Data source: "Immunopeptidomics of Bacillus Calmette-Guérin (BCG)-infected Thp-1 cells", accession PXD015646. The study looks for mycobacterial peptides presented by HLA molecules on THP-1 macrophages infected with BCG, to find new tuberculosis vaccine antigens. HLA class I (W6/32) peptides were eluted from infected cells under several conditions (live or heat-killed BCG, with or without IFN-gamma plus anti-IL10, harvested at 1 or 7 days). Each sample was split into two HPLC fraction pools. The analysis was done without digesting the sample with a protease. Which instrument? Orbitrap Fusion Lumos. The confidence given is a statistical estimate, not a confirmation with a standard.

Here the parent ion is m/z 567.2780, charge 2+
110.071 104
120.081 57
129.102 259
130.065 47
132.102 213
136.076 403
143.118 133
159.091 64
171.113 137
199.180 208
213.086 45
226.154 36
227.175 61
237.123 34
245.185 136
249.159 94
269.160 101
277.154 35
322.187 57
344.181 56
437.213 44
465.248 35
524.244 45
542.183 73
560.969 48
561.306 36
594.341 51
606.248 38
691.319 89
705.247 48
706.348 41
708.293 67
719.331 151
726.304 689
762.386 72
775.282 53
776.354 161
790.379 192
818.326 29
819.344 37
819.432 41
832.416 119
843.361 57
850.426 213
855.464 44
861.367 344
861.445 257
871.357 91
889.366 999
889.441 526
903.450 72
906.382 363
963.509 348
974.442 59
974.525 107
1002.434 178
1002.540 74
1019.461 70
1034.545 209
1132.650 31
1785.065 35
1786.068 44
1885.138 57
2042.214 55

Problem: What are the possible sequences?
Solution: ALHDSSDYLL
Conf.: 0.99
Other candidates: nothing close

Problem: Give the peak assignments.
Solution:
110.07 → imm H
132.10 → y1
136.08 → imm Y
227.18 → y2-H2O
245.19 → y2
322.19 → b3
437.21 → b4
524.24 → b5
708.29 → b7-H2O
726.30 → b7
861.37 → a8
871.36 → b8-H2O
889.37 → b8

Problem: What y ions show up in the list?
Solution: y1 and y2.

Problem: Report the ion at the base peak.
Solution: The ion at m/z 889.366 is b8, corresponding to the first 8 residues (ALHDSSDY), charge 1+.